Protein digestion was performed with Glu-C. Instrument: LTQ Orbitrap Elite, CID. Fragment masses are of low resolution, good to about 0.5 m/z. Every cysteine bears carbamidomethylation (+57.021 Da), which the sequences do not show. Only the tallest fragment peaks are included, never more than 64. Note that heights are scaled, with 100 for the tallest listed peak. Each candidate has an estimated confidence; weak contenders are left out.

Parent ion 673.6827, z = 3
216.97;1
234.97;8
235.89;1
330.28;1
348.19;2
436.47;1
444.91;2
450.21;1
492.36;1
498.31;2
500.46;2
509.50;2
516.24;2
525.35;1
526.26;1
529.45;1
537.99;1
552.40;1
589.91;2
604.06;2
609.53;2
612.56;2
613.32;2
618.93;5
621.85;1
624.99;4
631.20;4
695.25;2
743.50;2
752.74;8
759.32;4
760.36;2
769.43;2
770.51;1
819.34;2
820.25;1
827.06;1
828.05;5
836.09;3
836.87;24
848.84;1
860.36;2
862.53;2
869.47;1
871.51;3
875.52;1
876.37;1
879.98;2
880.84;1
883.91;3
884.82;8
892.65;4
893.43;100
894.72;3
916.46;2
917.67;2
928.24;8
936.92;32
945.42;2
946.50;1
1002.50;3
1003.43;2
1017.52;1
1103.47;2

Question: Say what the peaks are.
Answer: 234.97 (y2 +SE), 516.24 (y5 +PAL), 631.20 (y6 +D), 759.32 (y7 +K), 945.42 (y8 +W), 1002.50 (y9 +G), 1103.47 (y10 +T), 769.43 (b6), 916.46 (b7 +F), 836.87 (b14 2+), 893.43 (b15 2+ +L), 936.92 (b16 2+ +S), 498.31 (y5-H2O), 613.32 (y6-H2O), 743.50 (b12-H2O 2+), 883.91 (b15-H2O 2+), 760.36 (y7 isotope), 770.51 (b6 isotope), 946.50 (y8 isotope), 1003.43 (y9 isotope)

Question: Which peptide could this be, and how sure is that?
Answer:
  WNKLNLFTGWKDPALSE, probability 0.99

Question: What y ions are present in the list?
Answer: y2, y5, y6, y7, y8, y9 and y10.

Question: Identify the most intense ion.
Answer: Assignment for m/z 893.43: b15 2+, i.e. the first 15 residues (WNKLNLFTGWKDPAL), charge 2+.

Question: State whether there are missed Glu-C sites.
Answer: None were missed.